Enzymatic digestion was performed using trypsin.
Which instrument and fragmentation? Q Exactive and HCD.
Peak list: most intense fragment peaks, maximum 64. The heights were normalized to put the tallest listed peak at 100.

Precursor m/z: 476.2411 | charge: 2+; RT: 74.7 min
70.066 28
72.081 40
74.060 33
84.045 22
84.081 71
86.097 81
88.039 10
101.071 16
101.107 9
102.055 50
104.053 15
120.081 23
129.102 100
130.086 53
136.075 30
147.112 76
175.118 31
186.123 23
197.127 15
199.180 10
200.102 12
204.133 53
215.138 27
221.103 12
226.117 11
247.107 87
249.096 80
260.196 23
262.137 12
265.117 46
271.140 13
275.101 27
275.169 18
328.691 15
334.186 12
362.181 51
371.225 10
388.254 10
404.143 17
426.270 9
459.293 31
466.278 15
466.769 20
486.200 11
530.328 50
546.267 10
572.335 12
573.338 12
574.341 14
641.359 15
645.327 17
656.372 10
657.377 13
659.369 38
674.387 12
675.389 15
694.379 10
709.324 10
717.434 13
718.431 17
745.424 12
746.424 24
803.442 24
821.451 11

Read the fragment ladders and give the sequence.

The precursor m/z of 476.2411 at charge 2+ translates to a neutral mass of 950.468 Da.

y ions read from the C-terminal end; the starting point is water plus a proton (19.018):
y1 147.112: +128.094 = K
y2 260.196: +113.084 = L/I
y3 388.254: +128.058 = Q
y4 459.293: +71.039 = A
y5 530.328: +71.035 = A
y6 659.369: +129.041 = E
Last y ion to MH+: 292.11 = a gap consistent with E + Y

Reading, N- to C-terminus: [292.11]EAAQLK (unresolved stretches are given as masses). Any L could be I.

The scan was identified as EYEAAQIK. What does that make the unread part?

Gap 292.11 -> EY (292.106)
The peptide's calculated mass is 950.471 Da.

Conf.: 0.99
Fragment assignments: 84.045 [immonium E-H2O], 84.081 [immonium K-NH3], 86.097 [immonium L/I], 101.071 [immonium Q], 101.107 [immonium K], 102.055 [a1], 129.102 [y1-H2O], 130.086 [y1-NH3], 136.075 [immonium Y], 147.112 [y1], 260.196 [y2], 265.117 [a2], 271.140 [int AAQ], 275.101 [b2-H2O], 371.225 [y3-NH3], 388.254 [y3], 404.143 [b3-H2O], 459.293 [y4], 530.328 [y5], 641.359 [y6-H2O], 659.369 [y6]